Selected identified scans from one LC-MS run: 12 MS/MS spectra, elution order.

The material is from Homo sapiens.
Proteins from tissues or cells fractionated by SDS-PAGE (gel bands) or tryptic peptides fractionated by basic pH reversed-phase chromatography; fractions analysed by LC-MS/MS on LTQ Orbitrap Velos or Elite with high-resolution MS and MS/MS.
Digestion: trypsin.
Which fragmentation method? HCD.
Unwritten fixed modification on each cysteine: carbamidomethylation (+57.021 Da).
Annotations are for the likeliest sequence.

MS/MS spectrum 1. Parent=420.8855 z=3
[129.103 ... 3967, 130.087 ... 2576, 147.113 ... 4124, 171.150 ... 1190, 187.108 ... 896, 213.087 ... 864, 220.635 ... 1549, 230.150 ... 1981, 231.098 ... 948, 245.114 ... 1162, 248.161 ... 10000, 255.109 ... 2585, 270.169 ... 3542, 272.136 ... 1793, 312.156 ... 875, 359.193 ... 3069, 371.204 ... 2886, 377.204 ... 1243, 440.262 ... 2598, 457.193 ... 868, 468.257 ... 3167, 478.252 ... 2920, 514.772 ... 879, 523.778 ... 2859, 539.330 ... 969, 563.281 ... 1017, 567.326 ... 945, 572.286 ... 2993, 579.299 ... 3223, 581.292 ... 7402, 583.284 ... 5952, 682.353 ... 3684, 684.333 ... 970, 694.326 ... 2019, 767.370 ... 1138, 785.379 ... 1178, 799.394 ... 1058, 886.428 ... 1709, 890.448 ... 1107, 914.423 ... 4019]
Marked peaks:
248.161  y2
581.292  y10++
147.113  y1
129.103  y1-H2O
682.353  b6
579.299  y5
468.257  b4
359.193  y3-H2O
572.286  y10-H2O++
478.252  y4
371.204  b3
523.778  y9++
440.262  a4
130.087  y1-NH3
694.326  y6
230.150  y2-H2O
272.136  internal DR
377.204  y3
890.448  y8
539.330  a5
231.098  internal TE
567.326  b5
187.108  a2
514.772  y9-H2O++
312.156  internal PVD
213.087  internal TE-H2O
Best hit: VDRPVDTTETK
Est. probability: 0.99
Bonds covered: 10 of 10

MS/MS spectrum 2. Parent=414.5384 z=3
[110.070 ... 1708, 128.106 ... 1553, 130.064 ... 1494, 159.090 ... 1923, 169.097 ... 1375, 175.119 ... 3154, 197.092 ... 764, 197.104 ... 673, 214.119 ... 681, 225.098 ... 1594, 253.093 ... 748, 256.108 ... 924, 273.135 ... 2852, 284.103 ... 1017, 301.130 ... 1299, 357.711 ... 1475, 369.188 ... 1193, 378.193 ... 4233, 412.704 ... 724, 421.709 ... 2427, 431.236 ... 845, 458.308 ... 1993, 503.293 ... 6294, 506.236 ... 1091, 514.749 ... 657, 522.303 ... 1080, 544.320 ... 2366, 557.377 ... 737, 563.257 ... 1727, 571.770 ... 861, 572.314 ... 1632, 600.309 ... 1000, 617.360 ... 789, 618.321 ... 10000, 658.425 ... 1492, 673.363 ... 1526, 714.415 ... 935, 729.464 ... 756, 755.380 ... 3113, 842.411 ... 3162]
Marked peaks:
618.321  y6
503.293  y5
378.193  y7++
842.411  y8
175.119  y1
755.380  y7
273.135  internal NW-CO
421.709  y8++
159.090  imm W
563.257  y10-NH3++
110.070  imm H
225.098  internal SH
301.130  internal NW
369.188  y7-H2O++
506.236  y9-NH3++
600.309  y6-H2O
571.770  y10++
197.092  b2-NH3
253.093  internal HN[Deamidated]
412.704  y8-H2O++
214.119  b2
197.104  internal SH-CO
514.749  y9++
Best hit: VNWSHN[Deamidated]GSAIR
Est. probability: 0.99
Bonds covered: 7 of 10

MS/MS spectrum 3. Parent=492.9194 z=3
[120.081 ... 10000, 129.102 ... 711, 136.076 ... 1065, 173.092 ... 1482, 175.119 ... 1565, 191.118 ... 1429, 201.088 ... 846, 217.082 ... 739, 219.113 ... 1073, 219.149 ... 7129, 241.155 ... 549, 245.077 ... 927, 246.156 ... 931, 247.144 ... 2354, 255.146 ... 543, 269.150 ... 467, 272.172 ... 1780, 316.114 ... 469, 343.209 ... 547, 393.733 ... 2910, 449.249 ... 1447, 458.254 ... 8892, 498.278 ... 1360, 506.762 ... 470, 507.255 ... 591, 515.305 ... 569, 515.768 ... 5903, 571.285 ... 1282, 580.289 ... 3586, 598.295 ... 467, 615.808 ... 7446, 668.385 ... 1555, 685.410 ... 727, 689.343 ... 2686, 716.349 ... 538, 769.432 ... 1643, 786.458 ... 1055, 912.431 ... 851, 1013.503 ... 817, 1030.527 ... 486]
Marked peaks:
120.081  imm F
458.254  y8++
615.808  y11++
219.149  a2
515.768  y9++
580.289  y10++
393.733  y7++
689.343  y12++
247.144  b2
272.172  y2
769.432  y7-NH3
175.119  y1
668.385  y6-NH3
173.092  internal AE-CO
449.249  y8-H2O++
191.118  internal FA-CO
498.278  y4-NH3
571.285  y10-H2O++
219.113  internal FA
786.458  y7
245.077  internal EN[Deamidated]
201.088  internal AE
1013.503  y9-NH3
217.082  internal EN[Deamidated]-CO
685.410  y6
507.255  y9-NH3++
515.305  y4
343.209  y6++
255.146  y2-NH3
1030.527  y9
506.762  y9-H2O++
316.114  internal AEN[Deamidated]
Best hit: VFAEN[Deamidated]ETGLSRPR
Est. probability: 0.99
Bonds covered: 10 of 12

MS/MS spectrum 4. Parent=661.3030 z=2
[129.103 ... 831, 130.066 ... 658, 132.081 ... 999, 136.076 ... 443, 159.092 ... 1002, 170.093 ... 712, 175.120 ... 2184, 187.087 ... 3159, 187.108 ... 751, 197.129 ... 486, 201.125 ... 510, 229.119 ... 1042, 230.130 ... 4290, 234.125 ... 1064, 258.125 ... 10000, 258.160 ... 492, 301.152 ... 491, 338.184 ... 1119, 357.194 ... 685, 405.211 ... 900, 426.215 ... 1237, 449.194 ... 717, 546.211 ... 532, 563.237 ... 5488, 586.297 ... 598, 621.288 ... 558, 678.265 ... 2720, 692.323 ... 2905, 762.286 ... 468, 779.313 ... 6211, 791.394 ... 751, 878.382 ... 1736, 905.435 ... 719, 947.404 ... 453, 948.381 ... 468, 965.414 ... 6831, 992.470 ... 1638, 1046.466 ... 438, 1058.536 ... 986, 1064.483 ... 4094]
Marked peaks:
258.125  b2
965.414  y8
779.313  y6
563.237  y4
230.130  a2
1064.483  y9
678.265  y5
175.120  y1
878.382  y7
426.215  b4-H2O
159.092  imm W
187.108  internal VS
449.194  y3
357.194  b3
546.211  y4-NH3
201.125  internal VT
762.286  y6-NH3
948.381  y8-NH3
947.404  y8-H2O
1046.466  y9-H2O
Best hit: AWVSVTN[Deamidated]NCNR
Est. probability: 0.98
Bonds covered: 8 of 10

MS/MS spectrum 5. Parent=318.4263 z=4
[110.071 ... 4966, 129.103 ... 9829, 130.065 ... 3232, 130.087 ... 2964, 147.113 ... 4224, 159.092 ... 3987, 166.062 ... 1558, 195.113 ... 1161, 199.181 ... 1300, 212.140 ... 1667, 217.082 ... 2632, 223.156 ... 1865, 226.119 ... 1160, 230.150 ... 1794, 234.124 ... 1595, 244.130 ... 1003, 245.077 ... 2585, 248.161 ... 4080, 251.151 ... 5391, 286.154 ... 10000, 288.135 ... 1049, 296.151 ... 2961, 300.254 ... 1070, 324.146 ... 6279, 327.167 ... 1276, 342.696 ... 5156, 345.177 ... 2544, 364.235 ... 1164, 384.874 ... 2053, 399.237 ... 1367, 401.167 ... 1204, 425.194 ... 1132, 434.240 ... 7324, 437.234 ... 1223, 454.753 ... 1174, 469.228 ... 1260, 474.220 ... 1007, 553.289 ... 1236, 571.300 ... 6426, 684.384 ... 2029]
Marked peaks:
286.154  y4++
129.103  y1-H2O
434.240  y3
571.300  y4
324.146  internal HW
251.151  internal LH
342.696  y5++
110.071  imm H
147.113  y1
248.161  y2
159.092  imm W
130.087  y1-NH3
296.151  internal HW-CO
217.082  internal DE-CO
245.077  internal DE
345.177  b3
684.384  y5
223.156  internal LH-CO
230.150  b2
212.140  b2-H2O
399.237  y6++
327.167  b3-H2O
553.289  y4-H2O
454.753  y7-H2O++
364.235  internal LLH
425.194  internal HWT
288.135  internal WT
474.220  b4
244.130  internal KD
Best hit: TKDELLHWTK
Est. probability: 0.99
Bonds covered: 8 of 9

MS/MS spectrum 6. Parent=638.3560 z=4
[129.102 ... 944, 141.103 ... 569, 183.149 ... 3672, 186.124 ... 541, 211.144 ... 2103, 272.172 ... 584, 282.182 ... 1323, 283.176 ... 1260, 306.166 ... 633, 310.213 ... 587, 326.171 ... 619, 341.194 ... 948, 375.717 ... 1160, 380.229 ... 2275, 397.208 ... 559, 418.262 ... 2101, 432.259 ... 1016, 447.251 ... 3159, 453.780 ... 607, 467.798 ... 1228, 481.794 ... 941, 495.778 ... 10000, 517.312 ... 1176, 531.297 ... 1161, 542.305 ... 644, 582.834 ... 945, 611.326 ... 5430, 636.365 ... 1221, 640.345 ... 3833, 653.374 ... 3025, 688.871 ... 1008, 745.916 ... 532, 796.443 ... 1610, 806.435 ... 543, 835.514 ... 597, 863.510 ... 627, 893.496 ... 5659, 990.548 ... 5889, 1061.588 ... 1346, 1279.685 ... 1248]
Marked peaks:
495.778  y9++
990.548  y9
893.496  y8
611.326  y5
640.345  b12++
183.149  internal PI-CO
447.251  y8++
653.374  b6
380.229  internal PPGK
211.144  internal PI
796.443  y7
1061.588  y10
282.182  internal PIA
283.176  internal PGK
1279.685  b12
636.365  y12++
517.312  b10++
531.297  y10++
375.717  b7++
432.259  b8++
688.871  b13++
341.194  b3
582.834  b11++
481.794  b9++
306.166  y5++
863.510  b8
326.171  internal DPI
835.514  a8
310.213  internal PIV
272.172  y2
397.208  internal DPIA
186.124  internal GK
Best hit: PSRPSKPIVAMDPIAPPGKPQNPR
Est. probability: 0.99
Bonds covered: 15 of 23

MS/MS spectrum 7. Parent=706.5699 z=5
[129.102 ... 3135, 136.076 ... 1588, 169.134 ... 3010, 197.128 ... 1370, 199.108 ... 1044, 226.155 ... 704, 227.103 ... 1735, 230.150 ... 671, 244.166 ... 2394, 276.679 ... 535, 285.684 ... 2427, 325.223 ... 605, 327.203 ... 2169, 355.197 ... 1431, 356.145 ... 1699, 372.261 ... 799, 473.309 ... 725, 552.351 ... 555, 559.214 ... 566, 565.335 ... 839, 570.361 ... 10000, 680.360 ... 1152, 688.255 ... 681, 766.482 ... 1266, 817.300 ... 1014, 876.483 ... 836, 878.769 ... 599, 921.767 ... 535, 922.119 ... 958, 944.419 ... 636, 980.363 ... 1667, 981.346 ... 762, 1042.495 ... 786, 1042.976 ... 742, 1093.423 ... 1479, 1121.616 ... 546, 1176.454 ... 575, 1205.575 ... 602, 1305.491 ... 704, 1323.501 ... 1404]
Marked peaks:
570.361  y5
129.102  y1-H2O
169.134  internal PV-CO
285.684  y5++
244.166  y2
327.203  internal PTK
227.103  internal EP
356.145  internal EPE
980.363  b7
136.076  imm Y
355.197  internal PEK
197.128  internal PV
766.482  y7
199.108  internal PT
817.300  b6
565.335  internal PEKPI
372.261  y3
1042.495  b17++
473.309  y4
226.155  y2-H2O
688.255  b5
230.150  internal TK
325.223  internal PVK
878.769  b22+++
559.214  b4
552.351  y5-H2O
1121.616  y10
276.679  y5-H2O++
Best hit: YEEHEEYITEPEKPIPVKPVPEEPVPTKPK
Est. probability: 0.90
Bonds covered: 12 of 29

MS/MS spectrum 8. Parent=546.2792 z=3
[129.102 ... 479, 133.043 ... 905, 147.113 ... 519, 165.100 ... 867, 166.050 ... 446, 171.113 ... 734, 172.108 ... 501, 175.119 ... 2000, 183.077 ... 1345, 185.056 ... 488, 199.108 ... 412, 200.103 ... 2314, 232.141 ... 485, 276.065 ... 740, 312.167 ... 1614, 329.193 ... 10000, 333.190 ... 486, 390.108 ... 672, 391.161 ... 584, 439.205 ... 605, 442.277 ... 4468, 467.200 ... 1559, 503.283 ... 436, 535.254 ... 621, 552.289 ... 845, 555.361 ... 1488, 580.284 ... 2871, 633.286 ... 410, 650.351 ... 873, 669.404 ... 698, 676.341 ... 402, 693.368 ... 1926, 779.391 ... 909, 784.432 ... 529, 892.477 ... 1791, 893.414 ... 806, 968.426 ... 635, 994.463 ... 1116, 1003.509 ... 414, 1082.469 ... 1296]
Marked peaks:
329.193  y3
442.277  y4
580.284  b5
175.119  y1
693.368  b6
312.167  y3-NH3
467.200  b4
555.361  y5
1082.469  b9
133.043  imm C(cam)
165.100  y3++
552.289  a5
276.065  internal CD
669.404  y6
390.108  internal CDN
968.426  b8
439.205  a4
784.432  y7
185.056  b2-NH3
232.141  y2
676.341  b6-NH3
Best hit: SNQHLICDNLLPGR
Est. probability: 0.99
Bonds covered: 10 of 13

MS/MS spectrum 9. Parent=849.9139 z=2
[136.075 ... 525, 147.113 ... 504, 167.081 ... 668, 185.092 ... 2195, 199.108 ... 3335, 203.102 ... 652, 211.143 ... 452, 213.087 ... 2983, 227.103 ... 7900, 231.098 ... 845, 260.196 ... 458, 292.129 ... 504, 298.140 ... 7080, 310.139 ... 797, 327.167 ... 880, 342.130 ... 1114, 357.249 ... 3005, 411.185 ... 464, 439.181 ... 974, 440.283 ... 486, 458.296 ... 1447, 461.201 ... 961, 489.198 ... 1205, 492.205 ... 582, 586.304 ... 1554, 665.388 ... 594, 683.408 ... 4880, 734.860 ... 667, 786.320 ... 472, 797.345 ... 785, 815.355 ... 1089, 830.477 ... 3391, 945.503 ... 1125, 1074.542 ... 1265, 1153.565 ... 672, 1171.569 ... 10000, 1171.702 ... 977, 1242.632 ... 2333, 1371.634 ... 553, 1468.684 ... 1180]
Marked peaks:
298.140  internal PEA
683.408  y6
830.477  y7
357.249  y3
213.087  b2-H2O
1242.632  y11
586.304  y10++
458.296  y4
1074.542  y9
489.198  internal PEDF
945.503  y8
342.130  internal PED
439.181  b4-H2O
327.167  internal PQT
231.098  b2
310.139  b3-H2O
203.102  a2
147.113  y1
440.283  y4-H2O
260.196  y2
Best hit: [Acetyl]-STPEAPEDFPQTPLK
Est. probability: 0.99
Bonds covered: 11 of 14

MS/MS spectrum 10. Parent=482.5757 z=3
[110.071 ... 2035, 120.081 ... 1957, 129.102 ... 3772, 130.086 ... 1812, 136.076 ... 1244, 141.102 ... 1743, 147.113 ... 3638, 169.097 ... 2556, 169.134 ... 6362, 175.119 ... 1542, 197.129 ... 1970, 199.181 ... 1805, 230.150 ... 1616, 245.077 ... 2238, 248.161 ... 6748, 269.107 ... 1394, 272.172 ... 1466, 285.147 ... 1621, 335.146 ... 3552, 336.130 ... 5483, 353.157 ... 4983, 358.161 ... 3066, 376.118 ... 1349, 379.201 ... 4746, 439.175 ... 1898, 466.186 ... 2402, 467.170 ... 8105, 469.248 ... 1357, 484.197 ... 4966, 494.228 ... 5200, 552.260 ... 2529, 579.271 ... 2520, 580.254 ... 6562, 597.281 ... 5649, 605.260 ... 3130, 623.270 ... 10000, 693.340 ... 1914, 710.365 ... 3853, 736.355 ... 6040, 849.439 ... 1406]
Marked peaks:
623.270  y5
467.170  b4-NH3
248.161  y2
580.254  b5-NH3
736.355  y6
597.281  b5
336.130  b3-NH3
494.228  y4
353.157  b3
484.197  b4
379.201  y3
710.365  b6
129.102  y1-H2O
147.113  y1
335.146  b3-H2O
605.260  y5-H2O
358.161  internal IED
579.271  b5-H2O
466.186  b4-H2O
245.077  internal ED
110.071  imm H
693.340  b6-NH3
130.086  y1-NH3
230.150  y2-H2O
849.439  y7
269.107  internal HM
376.118  internal EDM
Best hit: QSHMLLIEDMTK
Est. probability: 0.99
Bonds covered: 9 of 11

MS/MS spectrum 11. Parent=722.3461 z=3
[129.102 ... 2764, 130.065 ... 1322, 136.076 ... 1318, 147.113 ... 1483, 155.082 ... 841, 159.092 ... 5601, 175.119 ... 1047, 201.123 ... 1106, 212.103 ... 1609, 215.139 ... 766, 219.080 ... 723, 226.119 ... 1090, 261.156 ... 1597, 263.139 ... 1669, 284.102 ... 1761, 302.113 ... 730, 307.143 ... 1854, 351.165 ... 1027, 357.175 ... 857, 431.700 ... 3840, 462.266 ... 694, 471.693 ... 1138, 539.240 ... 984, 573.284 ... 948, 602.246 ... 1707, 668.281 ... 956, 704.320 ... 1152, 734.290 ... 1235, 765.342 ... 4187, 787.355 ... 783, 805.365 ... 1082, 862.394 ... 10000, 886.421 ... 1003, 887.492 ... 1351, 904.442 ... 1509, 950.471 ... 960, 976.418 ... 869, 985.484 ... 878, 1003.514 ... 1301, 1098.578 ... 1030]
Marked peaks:
862.394  y8
159.092  imm W
765.342  y7
431.700  y8++
129.102  y1-H2O
602.246  internal PPEYD
212.103  internal NP
261.156  y3
904.442  b8
147.113  y1
136.076  imm Y
1003.514  b9
704.320  b6
201.123  internal TV
805.365  b7
886.421  b8-H2O
539.240  y5
668.281  y6
573.284  b5
985.484  b9-H2O
976.418  y9
787.355  b7-H2O
Best hit: VSKEEMTVVWNPPEYDGGK
Est. probability: 0.99
Bonds covered: 12 of 18

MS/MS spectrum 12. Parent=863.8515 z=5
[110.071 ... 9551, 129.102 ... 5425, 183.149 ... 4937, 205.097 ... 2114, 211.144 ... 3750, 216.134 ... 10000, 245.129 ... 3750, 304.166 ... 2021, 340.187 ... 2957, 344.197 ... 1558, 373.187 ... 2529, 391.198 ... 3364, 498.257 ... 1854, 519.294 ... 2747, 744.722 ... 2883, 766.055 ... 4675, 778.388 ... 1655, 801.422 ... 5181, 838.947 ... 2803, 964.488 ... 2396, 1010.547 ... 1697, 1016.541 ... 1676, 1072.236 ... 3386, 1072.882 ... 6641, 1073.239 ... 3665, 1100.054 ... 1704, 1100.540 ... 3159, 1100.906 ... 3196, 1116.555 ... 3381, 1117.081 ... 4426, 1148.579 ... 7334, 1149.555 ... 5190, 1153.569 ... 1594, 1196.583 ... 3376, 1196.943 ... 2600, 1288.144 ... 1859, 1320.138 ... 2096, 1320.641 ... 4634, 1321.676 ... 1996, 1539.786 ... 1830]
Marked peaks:
110.071  imm H
1148.579  y21++
801.422  y8-CH4SO
766.055  y21+++
1072.236  b30+++
391.198  b4
340.187  internal PLE
838.947  b16++
519.294  b5
373.187  b4-H2O
964.488  y9
205.097  b2
304.166  b3
498.257  internal PLESA
1100.054  y20++
1010.547  b19++
1016.541  b10
778.388  y7
344.197  internal PFV
Best hit: FGVSKPLESAPIIAEHPFVPPSAPTRPEVYHVSANAM[Oxidation]SIR
Est. probability: 0.90
Bonds covered: 11 of 39